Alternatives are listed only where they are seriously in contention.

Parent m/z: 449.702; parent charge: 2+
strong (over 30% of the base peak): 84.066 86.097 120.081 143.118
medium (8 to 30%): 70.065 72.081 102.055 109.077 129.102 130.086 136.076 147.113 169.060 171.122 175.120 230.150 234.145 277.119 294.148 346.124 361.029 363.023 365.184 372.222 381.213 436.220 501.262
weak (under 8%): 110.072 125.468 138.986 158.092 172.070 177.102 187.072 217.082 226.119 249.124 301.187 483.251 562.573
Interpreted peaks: 102.055 = a1, 120.081 = F immonium, 129.102 = y1-18, 130.086 = y1-17, 147.113 = y1, 169.060 = b2-18, 187.072 = b2, 230.150 = y2-64, 277.119 = y2-17, 294.148 = y2, 301.187 = y3-64, 365.184 = y3, 372.222 = y4-64, 436.220 = y4
Assignment: EGFEAAM[Oxidation]K
Confidence in the match: 0.99
Mods: oxidation on M7 | Calculated monoisotopic mass: 897.3902 Da | Share of listed intensity explained: 43% | Bonds covered: 5 of 7 | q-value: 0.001 | Stretches of unproven order: E1-G2, F3-E4

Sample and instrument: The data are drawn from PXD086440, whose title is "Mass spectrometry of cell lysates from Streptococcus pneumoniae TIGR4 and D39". The study covers Streptococcus pneumoniae TIGR4 and Streptococcus pneumoniae D39. Sample details: strain: TIGR4; genotype: wild type; material: cell lysate; extract: size-exclusion fractions 4-5, >10 kDa, SDS-PAGE band. enzyme=trypsin. Acquired on Q Exactive HF.